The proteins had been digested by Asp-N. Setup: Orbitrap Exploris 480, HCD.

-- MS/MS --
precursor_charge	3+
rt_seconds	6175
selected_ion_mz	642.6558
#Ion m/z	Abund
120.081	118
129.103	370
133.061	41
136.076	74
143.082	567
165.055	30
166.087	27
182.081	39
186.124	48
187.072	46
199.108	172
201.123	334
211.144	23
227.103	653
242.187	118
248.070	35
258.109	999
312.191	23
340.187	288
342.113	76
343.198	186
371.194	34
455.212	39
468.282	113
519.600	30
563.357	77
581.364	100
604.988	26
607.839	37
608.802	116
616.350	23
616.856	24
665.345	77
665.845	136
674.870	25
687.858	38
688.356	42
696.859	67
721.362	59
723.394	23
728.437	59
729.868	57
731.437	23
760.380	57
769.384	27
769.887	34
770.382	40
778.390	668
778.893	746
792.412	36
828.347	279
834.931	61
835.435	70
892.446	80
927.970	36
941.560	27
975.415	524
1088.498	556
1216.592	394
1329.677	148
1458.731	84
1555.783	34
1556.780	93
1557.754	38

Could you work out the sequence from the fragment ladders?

The precursor appears at m/z 642.6558 with charge 3+; its neutral mass is 1924.946 Da.

y ladder (C-terminus first), start = water + proton (19.018):
y1 182.081: +163.063 = Y
y2 342.113: +160.032 = C(+57.02)
y? 828.347: +486.234 = an unassigned stretch
y? 975.415: +147.068 = F
y? 1088.498: +113.083 = L/I
y? 1216.592: +128.094 = K
y? 1329.677: +113.085 = L/I
y? 1458.731: +129.054 = E
y? 1555.783: +97.052 = P
Last y ion to whole peptide (MH+): 370.17 = an unassigned stretch

For the b series, read from the N-terminus and start from a proton (1.007):
b2 143.082: +142.075 = tentatively A + A
b3 258.109: +115.027 = D
b4 371.194: +113.085 = L/I

Partial sequence: (142.075 Da)DLPELKLF(486.234 Da)C(+57.02)Y. Read L as L or I.

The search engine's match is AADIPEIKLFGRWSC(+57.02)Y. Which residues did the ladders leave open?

- AA: calculated 142.074, observed 142.075
- GRWS: calculated 486.234, observed 486.234
Total: 1924.951 Da calculated, 1924.946 Da from the precursor.

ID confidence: confident
Peak identities:
b3 258.109
y12^2 isotope 778.893
y12^2 778.390
internal PE 227.103
b2 143.082
y8 1088.498
y7 975.415
y9 1216.592
internal IPE 340.187
y6 828.347
a4 343.198
internal PE-28 199.108
y10 1329.677
F immonium 120.081
internal IK 242.187
y9^2 608.802
internal PEIK 468.282
internal PEIKL 581.364
y11 1458.731
y14^2 892.446
y10^2 665.345
y2 342.113
Y immonium 136.076
y13^2 isotope 835.435
y13^2 834.931
y11-17^2 721.362
internal PEIKLF 728.437
y11^2 729.868
internal AD 187.072
y12-17^2 isotope 770.382
y1 182.081
internal DIPE 455.212
y15^2 927.970
internal SC(+57.02) 248.070
y12 1555.783
b4 371.194
y12-17^2 769.887
y12-18^2 769.384
internal IP 211.144